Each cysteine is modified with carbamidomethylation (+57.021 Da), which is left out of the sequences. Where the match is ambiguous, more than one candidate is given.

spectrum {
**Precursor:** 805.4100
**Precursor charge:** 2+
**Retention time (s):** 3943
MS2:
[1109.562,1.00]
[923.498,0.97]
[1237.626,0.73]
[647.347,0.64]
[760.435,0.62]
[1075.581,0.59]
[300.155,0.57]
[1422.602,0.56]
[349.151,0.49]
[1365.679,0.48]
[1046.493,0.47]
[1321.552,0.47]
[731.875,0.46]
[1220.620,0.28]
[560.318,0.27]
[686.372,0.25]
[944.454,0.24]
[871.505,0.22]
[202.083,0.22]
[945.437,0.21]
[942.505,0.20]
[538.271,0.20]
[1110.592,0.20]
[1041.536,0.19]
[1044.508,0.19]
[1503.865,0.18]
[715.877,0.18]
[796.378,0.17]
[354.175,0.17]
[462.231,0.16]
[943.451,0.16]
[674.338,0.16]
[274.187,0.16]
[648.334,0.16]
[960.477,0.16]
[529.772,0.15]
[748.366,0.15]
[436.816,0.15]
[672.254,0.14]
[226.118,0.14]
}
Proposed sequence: FPQQWYLSGVTQR (prob. 99%)
Mods: none | Molecular formula: C75H108N20O20 | Share of listed intensity explained: 45% | Measured neutral mass: 1608.805 Da | Residues whose order the peaks leave open: G9-R13
Peaks accounted for:
| m/z | ion |
|---|---|
| 226.118 | int PQ |
| 354.175 | int PQQ |
| 560.318 | y5 |
| 647.347 | y6 |
| 674.338 | y11-H2O²⁺ |
| 731.875 | y12²⁺ |
| 760.435 | y7 |
| 923.498 | y8 |
| 1109.562 | y9 |
| 1220.620 | y10-NH3 |
| 1237.626 | y10 |
| 1365.679 | y11 |

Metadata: The sample was taken from Homo sapiens. Recorded for this sample: material: exosomes (extracellular vesicles) from AML blasts; clinical group: acute myeloid leukemia; method: LC-MS/MS, Q Exactive. The digesting enzyme was trypsin. Precursor fragmentation: HCD.